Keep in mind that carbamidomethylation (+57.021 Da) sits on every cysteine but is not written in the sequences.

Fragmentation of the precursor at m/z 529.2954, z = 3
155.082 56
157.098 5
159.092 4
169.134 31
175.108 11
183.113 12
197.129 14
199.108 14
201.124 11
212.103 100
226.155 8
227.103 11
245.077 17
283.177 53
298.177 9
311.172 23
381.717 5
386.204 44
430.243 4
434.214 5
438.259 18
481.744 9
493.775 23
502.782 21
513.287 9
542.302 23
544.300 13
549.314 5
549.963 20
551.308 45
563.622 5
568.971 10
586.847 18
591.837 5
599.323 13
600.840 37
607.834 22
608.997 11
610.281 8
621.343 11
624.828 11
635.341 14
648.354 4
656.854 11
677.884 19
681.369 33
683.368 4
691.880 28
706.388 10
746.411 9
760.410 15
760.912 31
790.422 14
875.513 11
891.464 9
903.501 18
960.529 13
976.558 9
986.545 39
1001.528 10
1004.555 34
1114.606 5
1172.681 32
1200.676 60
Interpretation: AKERASFITPVPGGVG, 0.90
Elemental formula: C71H116N20O21
Theoretical neutral mass: 1584.8624 Da
Bonds covered: 7 of 15
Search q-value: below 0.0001
Species: Mus musculus
Neutral mass: 1584.864 Da
Order taken from the database: A1-F7, P12-G13, V15-G16
Fragment assignments: y2 at 175.11 | y5 at 386.20 | y8 at 683.37 | b7 at 790.42 | b8 at 903.50 | b9 at 1004.56 | b9(2+) at 502.78 | b10(2+) at 551.31 | b11 at 1200.68 | b11(2+) at 600.84 | b13(2+) at 677.88 | b14(2+) at 706.39 | y2-18 at 157.10 | b2-17 at 183.11 | b3-18 at 311.17 | b9-18 at 986.55 | b9-18(2+) at 493.78 | b10-18(2+) at 542.30 | b11-18(2+) at 591.84 | a8 at 875.51 | a9 at 976.56 | a11 at 1172.68 | int PGG at 212.10 | int TPV at 298.18

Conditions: Peptides analyzed as is, no protease digest. These spectra were measured on Q Exactive.